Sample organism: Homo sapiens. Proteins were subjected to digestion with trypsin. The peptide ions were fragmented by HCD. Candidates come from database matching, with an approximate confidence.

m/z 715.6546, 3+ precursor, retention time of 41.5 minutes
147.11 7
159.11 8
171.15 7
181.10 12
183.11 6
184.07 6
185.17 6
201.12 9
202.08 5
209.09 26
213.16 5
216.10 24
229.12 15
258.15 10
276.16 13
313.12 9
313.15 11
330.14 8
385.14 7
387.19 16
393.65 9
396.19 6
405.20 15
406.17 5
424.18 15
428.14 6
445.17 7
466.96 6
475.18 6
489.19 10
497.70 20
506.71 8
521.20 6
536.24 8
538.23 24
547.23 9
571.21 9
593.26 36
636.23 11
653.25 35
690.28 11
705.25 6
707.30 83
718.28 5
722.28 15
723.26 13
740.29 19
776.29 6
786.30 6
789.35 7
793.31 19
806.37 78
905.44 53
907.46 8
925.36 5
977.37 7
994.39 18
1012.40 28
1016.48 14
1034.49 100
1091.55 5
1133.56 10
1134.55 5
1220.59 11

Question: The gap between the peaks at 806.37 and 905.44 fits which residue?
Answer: Delta = 99.07; match: valine (V) (residue mass 99.07).

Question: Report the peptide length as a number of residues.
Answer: 20 residues.

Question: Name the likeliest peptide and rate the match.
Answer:
* (pyro)-QPSQNDSANSVEVVNGMEEK	0.99

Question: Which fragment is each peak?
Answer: y1 147.11, y2 276.16, y3 405.20, y4 536.24, y5 593.26, y6 707.30, y7 806.37, y8 905.44, y9 1034.49, y10 1133.56, y11 1220.59, b2 209.09, b4 424.18, b5 538.23, b6 653.25, b7 740.29, b9 925.36, b10 1012.40, y2-H2O 258.15, y3-H2O 387.19, y6-NH3 690.28, y7-NH3 789.35, y9-H2O 1016.48, b4-H2O 406.17, b5-NH3 521.20, b6-NH3 636.23, b7-H2O 722.28, b7-NH3 723.26, b8-H2O 793.31, b10-H2O 994.39, a2 181.10, a4 396.19, int(NS-H2O) 184.07, int(VE-CO) 201.12, int(NS) 202.08, int(SQ) 216.10, int(VE) 229.12, int(PSQ) 313.15, int(SQN) 330.14, int(SQND) 445.17

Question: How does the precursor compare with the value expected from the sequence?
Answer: We calculate m/z 715.6515, so the error is +4.3 ppm.

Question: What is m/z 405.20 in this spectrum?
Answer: mz=405.20; ion=y3; description=the last 3 residues (EEK), charge 1+

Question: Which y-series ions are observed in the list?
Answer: y1, y2, y3, y4, y5, y6, y7, y8, y9, y10 and y11.

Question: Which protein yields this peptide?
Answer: Autophagy-related protein 2 homolog B (ATG2B, Q96BY7), residues 1773 to 1792.